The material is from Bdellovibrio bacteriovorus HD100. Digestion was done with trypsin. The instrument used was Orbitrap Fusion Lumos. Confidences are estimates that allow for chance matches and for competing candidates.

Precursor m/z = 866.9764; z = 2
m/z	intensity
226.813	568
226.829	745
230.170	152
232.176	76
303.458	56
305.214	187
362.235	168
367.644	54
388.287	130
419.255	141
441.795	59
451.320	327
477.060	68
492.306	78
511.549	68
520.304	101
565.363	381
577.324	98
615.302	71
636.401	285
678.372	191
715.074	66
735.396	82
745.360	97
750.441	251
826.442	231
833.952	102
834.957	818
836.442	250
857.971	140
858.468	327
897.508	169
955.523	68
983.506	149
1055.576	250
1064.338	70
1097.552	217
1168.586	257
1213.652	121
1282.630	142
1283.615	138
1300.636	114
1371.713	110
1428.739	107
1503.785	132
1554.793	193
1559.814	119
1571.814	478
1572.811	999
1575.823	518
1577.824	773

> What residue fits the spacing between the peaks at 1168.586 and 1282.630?
It works out to 114.044, which fits asparagine (N) (residue mass 114.043).

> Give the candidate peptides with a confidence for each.
(tmtpro)-GGTGTGTFNANK(tmtpro), high, 99%

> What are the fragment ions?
[(305.21, "cleaved tag"), (362.24, "b1"), (419.26, "b2"), (451.32, "y1"), (492.31, "a3"), (520.30, "b3"), (565.36, "y2"), (577.32, "b4"), (636.40, "y3"), (678.37, "b5"), (735.40, "b6"), (750.44, "y4"), (836.44, "b7"), (857.97, "p-H2O++"), (858.47, "p-NH3++"), (897.51, "y5"), (983.51, "b8"), (1055.58, "y7"), (1097.55, "b9"), (1168.59, "b10"), (1213.65, "y9"), (1282.63, "b11"), (1371.71, "y11")]